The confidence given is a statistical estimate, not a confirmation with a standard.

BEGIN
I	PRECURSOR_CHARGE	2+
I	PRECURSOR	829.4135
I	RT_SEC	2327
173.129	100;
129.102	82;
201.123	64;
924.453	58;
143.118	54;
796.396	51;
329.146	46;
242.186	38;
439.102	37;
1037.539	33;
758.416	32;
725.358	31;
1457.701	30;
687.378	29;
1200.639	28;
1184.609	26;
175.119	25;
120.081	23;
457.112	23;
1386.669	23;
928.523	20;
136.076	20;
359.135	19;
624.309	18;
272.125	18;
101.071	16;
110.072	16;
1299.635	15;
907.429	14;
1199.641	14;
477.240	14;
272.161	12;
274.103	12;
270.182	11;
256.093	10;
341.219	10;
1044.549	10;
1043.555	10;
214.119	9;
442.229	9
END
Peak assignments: Imm-Q at 101.071, Imm-F at 120.081, a2 at 173.129, y1 at 175.119, b2 at 201.123, internal-ASD-H2O at 256.093, b3 at 272.161, internal-ASD at 274.103, y4 at 477.240, y5 at 624.309, y6 at 725.358, y7 at 796.396, y8-NH3 at 907.429, y8 at 924.453, y9 at 1037.539, y10 at 1184.609, y11 at 1299.635, y12 at 1386.669, y13 at 1457.701
Leading candidate: TVASDFLQATFSTNR
Probability: 99%
Other possibilities: none in contention
Theoretical neutral mass: 1656.8107 Da; Error: +1.0 ppm; Cleavages seen: 11 of 14; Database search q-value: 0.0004; Order not fixed by the main ion series: T1-V2, S12-N14

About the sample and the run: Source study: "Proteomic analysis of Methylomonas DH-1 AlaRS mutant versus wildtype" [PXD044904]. The sample was prepared from Methylomonas sp. Conditions of this sample: strain: DH-1; material: cells; medium: nitrate mineral salts medium with 20% methane. Protein cleavage by trypsin. Fragmentation by HCD; spectra measured on Q Exactive Plus.